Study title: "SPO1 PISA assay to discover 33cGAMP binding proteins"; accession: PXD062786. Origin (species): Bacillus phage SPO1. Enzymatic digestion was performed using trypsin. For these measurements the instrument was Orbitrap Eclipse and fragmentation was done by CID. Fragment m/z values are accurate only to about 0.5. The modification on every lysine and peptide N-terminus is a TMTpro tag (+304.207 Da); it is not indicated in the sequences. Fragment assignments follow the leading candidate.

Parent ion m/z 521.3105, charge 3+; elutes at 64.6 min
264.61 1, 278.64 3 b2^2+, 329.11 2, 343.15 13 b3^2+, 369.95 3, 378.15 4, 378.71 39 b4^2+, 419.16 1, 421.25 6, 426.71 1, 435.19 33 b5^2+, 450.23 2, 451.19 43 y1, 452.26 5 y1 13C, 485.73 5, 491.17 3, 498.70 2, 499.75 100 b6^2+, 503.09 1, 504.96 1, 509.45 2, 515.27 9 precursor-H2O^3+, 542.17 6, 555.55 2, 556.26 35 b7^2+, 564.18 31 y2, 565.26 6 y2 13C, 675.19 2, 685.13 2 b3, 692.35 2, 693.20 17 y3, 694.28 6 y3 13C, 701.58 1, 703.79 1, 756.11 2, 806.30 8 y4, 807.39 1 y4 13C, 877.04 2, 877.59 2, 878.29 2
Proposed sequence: NHEALEIK, probability 99%
Modified residues: only the fixed ones; Elemental formula: C57[13C]14H118N14[15N]4O20; Calculated mass: 1560.9121 Da; Mass error: -1.5 ppm; Explained intensity: 87%; Bonds covered: 6 of 7; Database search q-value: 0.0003; Order not shown by the fragments: N1-H2